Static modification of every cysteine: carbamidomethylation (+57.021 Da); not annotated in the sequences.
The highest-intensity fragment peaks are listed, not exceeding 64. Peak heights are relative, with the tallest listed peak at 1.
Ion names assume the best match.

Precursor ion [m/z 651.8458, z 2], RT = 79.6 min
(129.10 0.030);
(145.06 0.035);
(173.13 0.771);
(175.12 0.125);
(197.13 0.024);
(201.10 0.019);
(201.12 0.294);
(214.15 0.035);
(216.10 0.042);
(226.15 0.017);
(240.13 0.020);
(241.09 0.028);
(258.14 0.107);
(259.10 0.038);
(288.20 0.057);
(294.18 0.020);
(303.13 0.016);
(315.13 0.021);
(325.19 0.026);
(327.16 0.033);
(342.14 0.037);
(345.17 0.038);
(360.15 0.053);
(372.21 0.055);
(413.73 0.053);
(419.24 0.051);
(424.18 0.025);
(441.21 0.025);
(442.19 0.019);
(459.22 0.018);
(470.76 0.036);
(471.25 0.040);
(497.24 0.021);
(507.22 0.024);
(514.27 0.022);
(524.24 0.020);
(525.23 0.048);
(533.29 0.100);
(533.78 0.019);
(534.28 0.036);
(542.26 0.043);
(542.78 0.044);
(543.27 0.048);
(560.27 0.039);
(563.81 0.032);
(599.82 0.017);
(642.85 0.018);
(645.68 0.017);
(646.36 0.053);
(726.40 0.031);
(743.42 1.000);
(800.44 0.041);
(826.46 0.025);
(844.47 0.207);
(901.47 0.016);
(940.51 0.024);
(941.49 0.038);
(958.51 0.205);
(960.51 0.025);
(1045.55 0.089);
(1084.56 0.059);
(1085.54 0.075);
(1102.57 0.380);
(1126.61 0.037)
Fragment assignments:
- internal-GS, 145.06
- a2, 173.13
- y1, 175.12
- b2, 201.12
- internal-NT, 216.10
- b3-H2O, 240.13
- internal-GSN-H2O, 241.09
- b3, 258.14
- internal-GSN, 259.10
- y2, 288.20
- internal-SNT, 303.13
- internal-PIN, 325.19
- b4-H2O, 327.16
- b4, 345.17
- internal-GSNT, 360.15
- y6^2, 372.21
- y7-H2O^2, 413.73
- y3, 419.24
- b5-H2O, 441.21
- b5-NH3, 442.19
- b5, 459.22
- y8-H2O^2, 470.76
- y8-NH3^2, 471.25
- y9-H2O^2, 514.27
- y4, 533.29
- b6-H2O, 542.26
- y10-H2O^2, 542.78
- y10-NH3^2, 543.27
- b6, 560.27
- y11-NH3^2, 599.82
- precursor-H2O^2, 642.85
- y5, 646.36
- y6-NH3, 726.40
- y6, 743.42
- y7-H2O, 826.46
- y7, 844.47
- y8-H2O, 940.51
- y8-NH3, 941.49
- y8, 958.51
- y9, 1045.55
- y10-H2O, 1084.56
- y10-NH3, 1085.54
- y10, 1102.57
Rank 1: SLGSNTPINMIR (0.99)
Modified residues: none; Formula: C54H95N17O18S; Precursor mass error: +0.7 ppm; Bonds covered: 10 of 11; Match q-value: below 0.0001; Measured neutral mass: 1301.677 Da

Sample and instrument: The sample analysed here came from Bacillus atrophaeus ATCC 9372. Sample conditions: strain: ATCC 9372; material: spores; extract: SDS-PAGE single band, trypsin digest. Peptides were produced with trypsin as the protease. The spectra were recorded on Q Exactive HF.